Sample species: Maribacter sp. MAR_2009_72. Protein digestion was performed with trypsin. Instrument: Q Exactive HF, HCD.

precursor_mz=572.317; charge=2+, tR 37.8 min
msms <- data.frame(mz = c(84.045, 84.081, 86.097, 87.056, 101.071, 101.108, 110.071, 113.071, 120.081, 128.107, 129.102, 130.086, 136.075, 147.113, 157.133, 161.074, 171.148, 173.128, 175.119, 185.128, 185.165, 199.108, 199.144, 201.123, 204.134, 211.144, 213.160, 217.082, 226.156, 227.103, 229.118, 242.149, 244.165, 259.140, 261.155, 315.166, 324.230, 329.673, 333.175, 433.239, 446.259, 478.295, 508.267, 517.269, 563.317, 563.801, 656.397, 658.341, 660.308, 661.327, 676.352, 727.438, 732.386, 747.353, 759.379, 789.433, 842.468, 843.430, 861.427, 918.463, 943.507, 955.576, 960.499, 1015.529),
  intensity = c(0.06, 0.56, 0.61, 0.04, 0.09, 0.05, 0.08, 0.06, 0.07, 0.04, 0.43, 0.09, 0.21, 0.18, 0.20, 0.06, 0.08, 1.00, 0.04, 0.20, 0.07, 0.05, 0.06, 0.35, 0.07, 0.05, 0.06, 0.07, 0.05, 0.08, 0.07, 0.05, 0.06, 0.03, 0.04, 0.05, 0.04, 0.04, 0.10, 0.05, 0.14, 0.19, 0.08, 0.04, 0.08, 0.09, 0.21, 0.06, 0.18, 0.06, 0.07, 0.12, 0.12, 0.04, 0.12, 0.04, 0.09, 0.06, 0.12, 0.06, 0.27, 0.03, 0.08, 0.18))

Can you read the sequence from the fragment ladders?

With m/z 572.317 and charge 2+, the precursor has a neutral mass of 1142.619 Da.

y ions read from the C-terminal end; the starting point is water plus a proton (19.018):
y1 147.113: +128.095 = K
y2 204.134: +57.021 = G
y3 333.175: +129.041 = E
y4 446.259: +113.084 = L/I
y6 656.397: +210.138 = a gap (could be L/I + P, in either order)
y7 727.438: +71.041 = A
y8 842.468: +115.030 = D
y9 943.507: +101.039 = T
Delta mass, final y ion to intact peptide (MH+): 200.12 = a gap (could be L/I + S, or T + V, in either order)

What the steps support is <200.12>TDA<210.138>LEGK; they leave the rest open. Read L as L or I.

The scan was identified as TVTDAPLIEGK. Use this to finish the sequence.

200.12 Da is TV, whose residues add up to 200.116.
210.138 Da is PL, whose residues add up to 210.137.
The whole peptide comes to 1142.618 Da, against 1142.619 measured.

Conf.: very strong
Annotated peaks: 84.045 -> imm E-H2O, 84.081 -> imm K-NH3, 86.097 -> imm L/I, 101.108 -> imm K, 129.102 -> y1-H2O, 130.086 -> y1-NH3, 147.113 -> y1, 173.128 -> a2, 201.123 -> b2, 204.134 -> y2, 211.144 -> int(PL), 217.082 -> int(TD), 315.166 -> y3-H2O, 324.230 -> int(PLI), 333.175 -> y3, 446.259 -> y4, 563.317 -> precursor-H2O++, 563.801 -> precursor-NH3++, 656.397 -> y6, 727.438 -> y7, 842.468 -> y8, 943.507 -> y9